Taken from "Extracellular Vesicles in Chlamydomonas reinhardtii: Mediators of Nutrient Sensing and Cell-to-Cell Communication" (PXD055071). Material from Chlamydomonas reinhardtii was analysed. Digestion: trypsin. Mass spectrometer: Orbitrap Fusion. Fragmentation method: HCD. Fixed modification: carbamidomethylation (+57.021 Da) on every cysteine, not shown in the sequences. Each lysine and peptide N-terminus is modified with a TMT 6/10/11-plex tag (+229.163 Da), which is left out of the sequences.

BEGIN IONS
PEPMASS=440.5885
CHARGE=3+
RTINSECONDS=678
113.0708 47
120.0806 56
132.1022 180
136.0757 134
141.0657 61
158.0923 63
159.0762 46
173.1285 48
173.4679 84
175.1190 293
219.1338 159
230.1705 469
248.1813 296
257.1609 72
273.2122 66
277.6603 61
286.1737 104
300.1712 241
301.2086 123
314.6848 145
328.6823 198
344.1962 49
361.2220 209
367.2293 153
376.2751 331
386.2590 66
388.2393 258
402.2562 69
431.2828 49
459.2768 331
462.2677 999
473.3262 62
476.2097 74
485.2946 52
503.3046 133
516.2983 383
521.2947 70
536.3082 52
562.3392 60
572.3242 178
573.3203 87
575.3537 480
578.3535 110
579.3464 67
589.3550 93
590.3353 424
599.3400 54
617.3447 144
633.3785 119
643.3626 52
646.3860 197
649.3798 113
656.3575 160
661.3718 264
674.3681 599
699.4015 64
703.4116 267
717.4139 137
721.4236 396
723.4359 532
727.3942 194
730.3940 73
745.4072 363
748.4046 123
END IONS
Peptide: SAAGTGAITSVR, probability 99%
Molecular formula: C52[13C]4H99N16[15N]O19
Monoisotopic mass: 1318.7408 Da
Matched intensity: 51%
Bonds covered: 9 of 11
Residues the ladder does not order: S1-A2, S10-V11
Matched peaks:
175.1190,y1
361.2220,y3
462.2677,y4
575.3537,y5
646.3860,y6
703.4116,y7
388.2393,b2
459.2768,b3
516.2983,b4
617.3447,b5
674.3681,b6
745.4072,b7
158.0923,y1-NH3
257.1609,y2-NH3
344.1962,y3-NH3
599.3400,b5-H2O
656.3575,b6-H2O
727.3942,b7-H2O
431.2828,a3
589.3550,a5
717.4139,a7
141.0657,int. GT-H2O
159.0762,int. GT
230.1705,whole tag